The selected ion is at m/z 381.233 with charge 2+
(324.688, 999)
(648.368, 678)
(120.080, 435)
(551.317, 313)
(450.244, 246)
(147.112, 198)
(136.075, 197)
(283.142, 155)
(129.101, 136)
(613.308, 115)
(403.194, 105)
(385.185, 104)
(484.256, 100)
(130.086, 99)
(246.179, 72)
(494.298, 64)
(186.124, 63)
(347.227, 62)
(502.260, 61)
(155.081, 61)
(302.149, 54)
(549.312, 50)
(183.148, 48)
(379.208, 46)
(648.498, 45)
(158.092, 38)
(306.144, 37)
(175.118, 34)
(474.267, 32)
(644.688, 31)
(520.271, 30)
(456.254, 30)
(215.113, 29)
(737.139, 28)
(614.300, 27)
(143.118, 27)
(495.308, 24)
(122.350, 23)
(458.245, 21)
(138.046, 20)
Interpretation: IPGFTVK
Probability: 0.99
Also possible: none in contention
Modifications: none; Molecular formula: C37H60N8O9; Residues the ladder does not order: none
Labelled peaks: 120.080 immonium F | 129.101 y1-H2O | 130.086 y1-NH3 | 147.112 y1 | 155.081 int(PG) | 183.148 a2 | 246.179 y2 | 302.149 int(PGF) | 306.144 int(GFT) | 324.688 y6++ | 347.227 y3 | 403.194 int(PGFT) | 494.298 y4 | 502.260 int(PGFTV) | 551.317 y5 | 648.368 y6

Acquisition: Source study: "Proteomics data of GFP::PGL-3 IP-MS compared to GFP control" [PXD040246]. The sample was sourced from Caenorhabditis elegans. Conditions of this sample: material: embryos; treatment: heat stress (26 °C); extract: GFP-Trap immunoprecipitation. The enzyme used for digestion was trypsin. Fragmentation by HCD; spectra measured on Orbitrap Exploris 480.